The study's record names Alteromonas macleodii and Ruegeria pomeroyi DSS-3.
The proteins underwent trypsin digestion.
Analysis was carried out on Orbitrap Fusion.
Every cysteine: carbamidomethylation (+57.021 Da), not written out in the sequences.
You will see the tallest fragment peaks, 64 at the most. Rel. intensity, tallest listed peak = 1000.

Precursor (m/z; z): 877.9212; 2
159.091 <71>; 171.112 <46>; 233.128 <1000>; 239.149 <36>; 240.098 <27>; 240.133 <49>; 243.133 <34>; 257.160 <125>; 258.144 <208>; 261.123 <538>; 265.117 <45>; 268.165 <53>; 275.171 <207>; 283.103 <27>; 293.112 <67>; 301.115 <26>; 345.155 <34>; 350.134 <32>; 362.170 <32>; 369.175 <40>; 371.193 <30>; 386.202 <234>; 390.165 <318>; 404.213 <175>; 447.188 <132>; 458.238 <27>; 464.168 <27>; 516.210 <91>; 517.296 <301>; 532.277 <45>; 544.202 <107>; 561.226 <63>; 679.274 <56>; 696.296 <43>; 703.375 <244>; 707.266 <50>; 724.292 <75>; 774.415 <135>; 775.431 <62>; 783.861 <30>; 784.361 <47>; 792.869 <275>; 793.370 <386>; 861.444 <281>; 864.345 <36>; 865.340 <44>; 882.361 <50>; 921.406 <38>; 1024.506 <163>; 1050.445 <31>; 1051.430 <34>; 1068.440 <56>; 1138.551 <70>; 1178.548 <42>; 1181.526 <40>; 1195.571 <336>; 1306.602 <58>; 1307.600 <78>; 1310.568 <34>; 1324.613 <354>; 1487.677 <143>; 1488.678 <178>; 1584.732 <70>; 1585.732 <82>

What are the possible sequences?
GIPYEGNYSAWLEQK, 99%

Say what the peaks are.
[(233.128, "internal-PY-28"), (261.123, "internal-PY"), (793.370, "y13^2+ iso1"), (1324.613, "y11"), (1195.571, "y10"), (390.165, "internal-PYE"), (517.296, "y4"), (861.444, "y7"), (792.869, "y13^2+"), (703.375, "y5"), (386.202, "y3-18"), (258.144, "y2-17"), (275.171, "y2"), (1488.678, "y12 iso1"), (404.213, "y3"), (1024.506, "y8"), (1487.677, "y12"), (774.415, "y6"), (447.188, "internal-PYEG"), (257.160, "y2-18"), (1585.732, "y13 iso1"), (1307.600, "y11-18 iso1"), (724.292, "internal-PYEGNY"), (159.091, "imm(W)"), (1584.732, "y13"), (1138.551, "y9"), (293.112, "internal-YE"), (561.226, "internal-PYEGN"), (1306.602, "y11-18"), (268.165, "b3"), (784.361, "y13-17^2+"), (171.112, "b2"), (265.117, "internal-YE-28"), (1178.548, "y10-17"), (243.133, "internal-LE"), (345.155, "internal-SAW"), (350.134, "internal-YEG"), (783.861, "y13-18^2+"), (371.193, "internal-LEQ"), (283.103, "internal-EGN-18"), (458.238, "internal-SAWL"), (301.115, "internal-EGN")]

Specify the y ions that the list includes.
y2, y3, y4, y5, y6, y7, y8, y9, y10, y11, y12 and y13.

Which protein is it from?
Energy-dependent translational throttle protein EttA (ettA, Q5LW96, Ruegeria pomeroyi), residues 233 to 247.

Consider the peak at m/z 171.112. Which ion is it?
m/z: 171.112 | Ion: b2 | Description: the first 2 residues (GI), charge 1+

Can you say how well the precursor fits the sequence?
With a calculated m/z of 877.9229, the error comes to -1.9 ppm.